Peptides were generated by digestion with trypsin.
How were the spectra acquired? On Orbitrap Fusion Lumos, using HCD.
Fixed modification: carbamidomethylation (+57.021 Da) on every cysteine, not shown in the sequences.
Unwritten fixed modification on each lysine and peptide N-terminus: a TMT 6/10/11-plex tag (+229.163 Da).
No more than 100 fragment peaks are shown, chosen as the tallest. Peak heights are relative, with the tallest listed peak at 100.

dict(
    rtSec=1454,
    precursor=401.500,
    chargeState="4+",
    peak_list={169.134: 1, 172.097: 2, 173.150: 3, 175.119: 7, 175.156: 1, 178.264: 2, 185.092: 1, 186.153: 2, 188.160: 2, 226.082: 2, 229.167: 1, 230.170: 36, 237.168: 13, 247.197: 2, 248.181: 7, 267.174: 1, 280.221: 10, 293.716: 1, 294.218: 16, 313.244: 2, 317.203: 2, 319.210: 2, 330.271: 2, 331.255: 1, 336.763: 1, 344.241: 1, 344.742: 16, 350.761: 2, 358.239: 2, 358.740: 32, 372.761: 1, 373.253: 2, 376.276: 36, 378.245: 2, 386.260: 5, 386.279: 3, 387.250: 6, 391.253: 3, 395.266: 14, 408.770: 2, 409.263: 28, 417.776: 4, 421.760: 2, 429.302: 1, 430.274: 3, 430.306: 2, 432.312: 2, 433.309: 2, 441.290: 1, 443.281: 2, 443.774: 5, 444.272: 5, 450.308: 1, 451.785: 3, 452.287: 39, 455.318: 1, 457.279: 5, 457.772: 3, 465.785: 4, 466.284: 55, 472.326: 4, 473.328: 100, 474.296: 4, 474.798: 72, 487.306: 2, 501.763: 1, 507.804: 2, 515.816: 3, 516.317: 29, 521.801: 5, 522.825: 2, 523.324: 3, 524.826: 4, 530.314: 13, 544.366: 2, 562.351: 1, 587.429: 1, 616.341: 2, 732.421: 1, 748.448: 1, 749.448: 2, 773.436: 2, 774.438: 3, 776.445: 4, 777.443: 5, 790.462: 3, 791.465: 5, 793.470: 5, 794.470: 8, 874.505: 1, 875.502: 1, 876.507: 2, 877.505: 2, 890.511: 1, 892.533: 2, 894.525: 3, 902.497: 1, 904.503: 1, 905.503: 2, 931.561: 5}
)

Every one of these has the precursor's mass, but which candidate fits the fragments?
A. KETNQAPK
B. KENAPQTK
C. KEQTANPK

A
The b and y ion matches total 11 for A, 4 for B and 6 for C.

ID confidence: 99%
Peaks accounted for: 473.328: y2, 466.284: b4²⁺, 376.276: y1, 230.170: intact tag, 358.740: b2²⁺, 409.263: b3²⁺, 294.218: b1²⁺, 530.314: b5²⁺, 237.168: y2²⁺, 521.801: b5-NH3²⁺, 457.279: b4-H2O²⁺, 931.561: b4, 457.772: b4-NH3²⁺, 544.366: y3, 587.429: b1, 455.318: y2-H2O